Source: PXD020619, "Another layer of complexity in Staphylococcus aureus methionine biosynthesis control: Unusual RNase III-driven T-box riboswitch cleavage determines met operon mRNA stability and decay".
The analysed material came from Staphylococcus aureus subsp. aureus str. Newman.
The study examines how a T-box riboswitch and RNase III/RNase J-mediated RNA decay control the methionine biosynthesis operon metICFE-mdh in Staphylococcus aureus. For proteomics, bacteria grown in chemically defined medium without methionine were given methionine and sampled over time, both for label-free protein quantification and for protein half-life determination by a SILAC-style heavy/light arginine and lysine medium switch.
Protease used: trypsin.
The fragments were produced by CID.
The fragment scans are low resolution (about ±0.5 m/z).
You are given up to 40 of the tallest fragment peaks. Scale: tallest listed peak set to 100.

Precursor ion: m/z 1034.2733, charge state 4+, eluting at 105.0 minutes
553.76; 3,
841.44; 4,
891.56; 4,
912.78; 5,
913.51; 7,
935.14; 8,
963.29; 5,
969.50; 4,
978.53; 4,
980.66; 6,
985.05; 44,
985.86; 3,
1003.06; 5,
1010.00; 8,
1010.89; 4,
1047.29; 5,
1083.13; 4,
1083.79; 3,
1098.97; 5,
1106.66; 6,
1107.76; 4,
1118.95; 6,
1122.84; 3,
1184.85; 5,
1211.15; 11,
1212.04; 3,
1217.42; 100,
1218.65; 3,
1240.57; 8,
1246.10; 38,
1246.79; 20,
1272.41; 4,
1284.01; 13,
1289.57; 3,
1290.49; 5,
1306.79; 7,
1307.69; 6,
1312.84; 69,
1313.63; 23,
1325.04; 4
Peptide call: VVSLSPANYDRPSVAGTAIAAHEVGHAIQDHQGYWFLR at M+1 (0.55); alternatively VVSLSPANYDRPSVAGTAIAAHEVGHAIQ[Deamidated]DHQGYWFLR (0.15); alternatively VVSLSPAN[Deamidated]YDRPSVAGTAIAAHEVGHAIQDHQGYWFLR (0.10)
Observed mass: 4133.064 Da (M+1 peak)
Assignments for the leading candidate:
mz,ion
553.76,y8 2+
841.44,y6
913.51,b9-H2O
969.50,y7
985.05,b20 2+
1010.00,b30 3+
1106.66,y8
1107.76,y8 isotope
1246.10,y34 3+